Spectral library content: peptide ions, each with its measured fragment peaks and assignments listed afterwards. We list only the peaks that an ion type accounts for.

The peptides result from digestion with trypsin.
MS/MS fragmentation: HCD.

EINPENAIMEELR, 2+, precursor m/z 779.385
175.120 52 y1
215.140 76 a2
225.125 31 b2-H2O
243.136 29 b2
288.205 20 y2
339.166 16 b3-H2O
341.146 22 internal NPE
357.179 8 b3
412.185 11 internal PENA
417.247 9 y3
431.232 20 y7^2
436.221 10 b4-H2O
546.296 17 y4
601.300 21 y10^2
677.331 55 y5
790.418 37 y6
861.452 25 y7
975.500 56 y8
1086.526 10 y9-H2O
1104.538 21 y9
1184.575 10 y10-NH3
1201.592 100 y10
1315.638 19 y11
Chance of being right: 0.99

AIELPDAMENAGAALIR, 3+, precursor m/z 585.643
129.067 4 internal AG
157.134 100 a2
158.093 6 y1-NH3
175.120 21 y1
185.129 60 b2
186.089 3 internal NA
200.105 4 internal AGA
203.086 3 internal AM
213.088 25 internal PD
215.140 10 internal IE-CO
226.083 6 internal EN-H2O
243.134 7 internal IE
244.094 3 internal EN
261.092 3 internal ME
271.176 6 y2-NH3
284.125 38 internal PDA
288.204 9 y2
313.188 5 internal GAAL
314.172 41 b3
326.172 3 internal LPD
401.289 13 y3
415.168 10 internal PDAM
427.256 5 b4
472.326 31 y4
543.363 18 y5
544.211 11 internal PDAME
600.386 89 y6
655.831 3 y13-H2O^2
656.329 4 y13-NH3^2
658.253 5 internal PDAMEN
664.836 9 y13^2
671.422 29 y7
710.375 9 b7
785.467 39 y8
841.413 4 b8
896.501 3 y9-H2O
897.486 10 y9-NH3
914.508 28 y9
1028.526 4 y10-NH3
1045.548 10 y10
1116.588 8 y11
1214.594 3 y12-NH3
1231.617 9 y12
1328.669 4 y13
Chance of being right: 0.90

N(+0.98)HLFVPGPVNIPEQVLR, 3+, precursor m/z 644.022
110.072 7 Imm-H
120.081 78 Imm-F
155.083 4 internal PG
169.134 14 internal VP-CO
175.120 12 y1
197.130 5 internal VP
253.094 16 b2
311.173 7 internal PVN
355.163 6 internal PEQ
366.180 17 b3
371.218 11 y6^2
454.232 5 internal NIPE
465.247 12 internal PGPVN
513.247 24 b4
515.335 8 y4
578.331 9 internal PGPVNI
584.319 5 a5
612.317 40 b5
741.428 100 y6
766.392 33 b7
854.513 4 y7
968.553 19 y8
1076.555 6 b10
Chance of being right: 0.98

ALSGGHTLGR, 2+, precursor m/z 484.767
110.072 41 Imm-H
157.134 76 a2
158.093 17 y1-NH3
175.120 100 y1
185.130 23 b2
292.169 9 y5^2
349.191 10 y7^2
383.704 15 y8-H2O^2
392.709 30 y8^2
446.275 17 y4
697.377 18 y7
766.398 9 y8-H2O
784.408 82 y8
Chance of being right: 0.98

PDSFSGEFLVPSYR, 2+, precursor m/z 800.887
120.081 100 Imm-F
136.076 68 Imm-Y
175.120 57 y1
185.093 17 a2
213.088 23 b2
282.110 11 b3-H2O
300.122 18 b3
522.270 33 y4
621.340 12 y5
734.427 8 y6
881.500 14 y7
1067.557 18 y9
1154.590 22 y10
1301.658 8 y11
1388.691 9 y12
Chance of being right: 0.99